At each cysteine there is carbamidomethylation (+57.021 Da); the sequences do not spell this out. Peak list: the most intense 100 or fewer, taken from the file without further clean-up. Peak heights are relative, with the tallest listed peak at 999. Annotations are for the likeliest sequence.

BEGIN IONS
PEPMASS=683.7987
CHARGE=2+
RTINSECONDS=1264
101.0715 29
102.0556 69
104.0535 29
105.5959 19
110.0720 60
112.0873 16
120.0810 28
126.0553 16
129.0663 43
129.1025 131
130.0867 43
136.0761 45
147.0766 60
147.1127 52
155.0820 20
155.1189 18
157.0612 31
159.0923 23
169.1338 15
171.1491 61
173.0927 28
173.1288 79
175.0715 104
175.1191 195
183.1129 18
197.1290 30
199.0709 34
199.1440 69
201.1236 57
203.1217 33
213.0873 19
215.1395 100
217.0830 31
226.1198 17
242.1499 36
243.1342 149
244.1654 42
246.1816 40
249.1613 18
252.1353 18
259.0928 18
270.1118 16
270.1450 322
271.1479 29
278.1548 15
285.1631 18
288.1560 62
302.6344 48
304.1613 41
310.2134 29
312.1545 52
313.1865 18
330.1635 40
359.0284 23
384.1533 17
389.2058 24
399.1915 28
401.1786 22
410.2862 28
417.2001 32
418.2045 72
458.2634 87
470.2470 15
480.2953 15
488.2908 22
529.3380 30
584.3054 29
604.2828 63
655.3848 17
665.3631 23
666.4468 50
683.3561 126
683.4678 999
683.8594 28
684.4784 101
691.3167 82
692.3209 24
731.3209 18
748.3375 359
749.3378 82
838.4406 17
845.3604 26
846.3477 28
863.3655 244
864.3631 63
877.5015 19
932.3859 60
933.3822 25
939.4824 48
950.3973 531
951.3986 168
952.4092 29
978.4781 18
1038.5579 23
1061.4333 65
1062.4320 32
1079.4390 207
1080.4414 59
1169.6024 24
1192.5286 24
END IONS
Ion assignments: y1 (175.12) | y2 (304.16) | y3 (418.20) | y4 (604.28) | y5 (691.32) | y6 (748.34) | y7 (863.37) | y8 (950.40) | y9 (1079.44) | y10 (1192.53) | b2 (175.07) | b3 (288.16) | b4 (417.20) | y3-NH3 (401.18) | y7-H2O (845.36) | y8-H2O (932.39) | y9-H2O (1061.43) | b2-H2O (157.06) | b3-H2O (270.15) | b4-H2O (399.19) | a2 (147.08) | a4 (389.21) | internal SL-CO (173.13) | internal SL-H2O (183.11) | internal ES-H2O (199.07) | internal SL (201.12) | internal LE-CO (215.14) | internal ES (217.08) | internal LE (243.13) | internal SLE-H2O (312.15) | internal SLE (330.16) | imm E (102.06) | imm R-NH3 (112.09) | imm W (159.09) | b3-H2O 13C (271.15) | y5 13C (692.32) | y6 13C (749.34) | y7 13C (864.36) | y8-H2O 13C (933.38) | y8 13C (951.40) | y8 13C2 (952.41) | y9-H2O 13C (1062.43) | y9 13C (1080.44)
Sequence: SSLESN[Deamidated]GSWNER
How sure: 0.99
Precursor mass error: +2.3 ppm | Intensity explained: 57% | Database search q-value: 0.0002 | Source protein: Elongation factor 1 delta (EmuJ_000517100, A0A068Y6R4)

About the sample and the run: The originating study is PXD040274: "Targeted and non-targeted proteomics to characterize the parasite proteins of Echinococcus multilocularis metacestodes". Organism(s): Echinococcus multilocularis. Recorded for this sample: material: metacestode vesicle tissue; method: nanoLC C18, Q Exactive, data-dependent label-free. The peptides result from digestion with trypsin. Spectra were acquired by HCD fragmentation.